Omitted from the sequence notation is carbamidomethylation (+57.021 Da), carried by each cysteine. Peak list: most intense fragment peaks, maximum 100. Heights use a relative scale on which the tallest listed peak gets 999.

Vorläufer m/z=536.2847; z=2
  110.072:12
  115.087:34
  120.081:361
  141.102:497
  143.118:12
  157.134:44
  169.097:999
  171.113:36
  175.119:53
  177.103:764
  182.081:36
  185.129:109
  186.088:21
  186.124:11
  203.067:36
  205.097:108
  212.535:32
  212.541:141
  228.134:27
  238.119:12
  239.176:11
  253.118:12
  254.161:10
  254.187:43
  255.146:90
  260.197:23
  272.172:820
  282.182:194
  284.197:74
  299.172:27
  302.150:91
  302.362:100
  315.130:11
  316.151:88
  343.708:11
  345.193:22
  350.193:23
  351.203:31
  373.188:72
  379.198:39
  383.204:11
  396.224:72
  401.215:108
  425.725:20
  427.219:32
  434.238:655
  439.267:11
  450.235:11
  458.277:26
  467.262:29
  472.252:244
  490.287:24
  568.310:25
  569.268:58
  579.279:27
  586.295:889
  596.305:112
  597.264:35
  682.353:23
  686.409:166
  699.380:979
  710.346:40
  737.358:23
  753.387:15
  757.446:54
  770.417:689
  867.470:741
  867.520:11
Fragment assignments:
m/z 175.119: y(1)+ +R
m/z 272.172: y(2)+ +P
m/z 401.215: y(3)+ +E
m/z 472.252: y(4)+ +A
m/z 586.295: y(5)+ +N
m/z 699.380: y(6)+ +I
m/z 350.193: y(6)++
m/z 770.417: y(7)+ +A
m/z 867.470: y(8)+ +P
m/z 434.238: y(8)++
m/z 205.097: b(2)+ +GF
m/z 302.150: b(3)+ +P
m/z 373.188: b(4)+ +A
m/z 254.161: y(2)-H2O+
m/z 255.146: y(2)-NH3+
m/z 383.204: y(3)-H2O+
m/z 569.268: y(5)-NH3+
m/z 682.353: y(6)-NH3+
m/z 753.387: y(7)-NH3+
m/z 425.725: y(8)-NH3++
m/z 177.103: a(2)+
m/z 345.193: a(4)+
m/z 141.102: internal PA-CO
m/z 157.134: internal AI-CO
m/z 169.097: internal PA
m/z 185.129: internal AI
m/z 186.088: internal NA
m/z 228.134: internal IN
m/z 282.182: internal PAI
m/z 299.172: internal AIN
m/z 315.130: internal NAE
m/z 396.224: internal PAIN
m/z 467.262: internal PAINA
m/z 596.305: internal PAINAE
m/z 120.081: immonium F
Ranking: {"GFPAINAEPR": "very strong"}
PTMs: none
Cleavage: one end was not made by the enzyme

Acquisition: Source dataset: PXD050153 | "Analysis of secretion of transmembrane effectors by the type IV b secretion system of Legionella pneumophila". Taxonomy: Legionella pneumophila. The sample was digested using trypsin. Recorded with HCD fragmentation (instrument: Q Exactive).